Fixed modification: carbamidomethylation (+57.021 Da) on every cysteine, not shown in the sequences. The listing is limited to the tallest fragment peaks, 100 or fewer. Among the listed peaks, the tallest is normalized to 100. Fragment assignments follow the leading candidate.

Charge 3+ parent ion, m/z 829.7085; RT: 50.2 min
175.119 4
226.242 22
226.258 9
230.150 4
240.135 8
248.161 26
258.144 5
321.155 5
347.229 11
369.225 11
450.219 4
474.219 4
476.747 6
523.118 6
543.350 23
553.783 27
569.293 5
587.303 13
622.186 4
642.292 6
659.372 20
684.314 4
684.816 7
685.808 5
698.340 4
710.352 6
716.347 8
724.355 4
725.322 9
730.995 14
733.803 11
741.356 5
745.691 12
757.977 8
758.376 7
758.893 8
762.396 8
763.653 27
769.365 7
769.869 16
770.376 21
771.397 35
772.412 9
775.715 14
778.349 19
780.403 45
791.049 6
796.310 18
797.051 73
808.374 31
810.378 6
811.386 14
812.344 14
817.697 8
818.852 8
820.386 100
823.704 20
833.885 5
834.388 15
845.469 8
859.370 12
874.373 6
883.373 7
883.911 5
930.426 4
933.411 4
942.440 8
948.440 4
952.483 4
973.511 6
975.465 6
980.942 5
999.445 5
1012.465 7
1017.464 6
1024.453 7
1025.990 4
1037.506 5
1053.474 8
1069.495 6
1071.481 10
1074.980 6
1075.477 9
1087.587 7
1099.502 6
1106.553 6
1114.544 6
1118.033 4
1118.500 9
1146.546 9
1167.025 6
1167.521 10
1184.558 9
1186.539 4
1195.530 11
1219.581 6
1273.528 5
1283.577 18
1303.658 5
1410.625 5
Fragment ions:
m/z 450.219: y4
m/z 812.344: y8
m/z 1012.465: y10
m/z 1099.502: y11
m/z 1186.539: y12
m/z 1283.577: y13
m/z 642.292: y13++
m/z 859.370: y17++
m/z 980.942: y19++
m/z 1024.453: y20++
m/z 1074.980: y21++
m/z 1118.500: y22++
m/z 1167.025: y23++
m/z 778.349: y23+++
m/z 1195.530: y24++
m/z 770.376: b8
m/z 258.144: y2-H2O
m/z 1219.581: y13-CH4SO
m/z 810.378: y17-H3PO4++
m/z 975.465: y20-H3PO4++
m/z 1025.990: y21-H3PO4++
m/z 1069.495: y22-H3PO4++
m/z 1118.033: y23-H3PO4++
m/z 1146.546: y24-H3PO4++
m/z 321.155: b4-H2O
m/z 1106.553: b12-H3PO4
m/z 553.783: b12-H3PO4++
m/z 685.808: b14-H2O++
m/z 797.051: prec-H3PO4+++
m/z 808.374: prec-CH4SO+++
m/z 823.704: prec-H2O+++
m/z 1075.477: y21++ isotope
m/z 1167.521: y23++ isotope
Best match: PGPSTSSRPGLS[Phospho]PSSSIGSM[Oxidation]ASSEK
Match probability: 98%
Other contenders: nothing close
Molecular formula: C97H164N29O43PS
Calculated monoisotopic mass: 2486.0996 Da
Precursor error: +1.6 ppm
Explained intensity: 34%
Cleavages seen: 13 of 24
Precursor neutral mass: 2486.104 Da
Order taken from the database: S7-R8, P9-S12, S16-I17, G18-A21, S22-K25

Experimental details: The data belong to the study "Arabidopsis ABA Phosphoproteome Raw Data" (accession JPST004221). This one is from Arabidopsis thaliana. Conditions of this sample: strain: Col-0; genotype: wild type; material: root; treatment: abscisic acid (ABA); dose: 50 µM; time: 0 min; extract: phosphopeptide enrichment (HAMMOC). Proteins were subjected to digestion with trypsin. Recorded with HCD fragmentation (instrument: Q Exactive).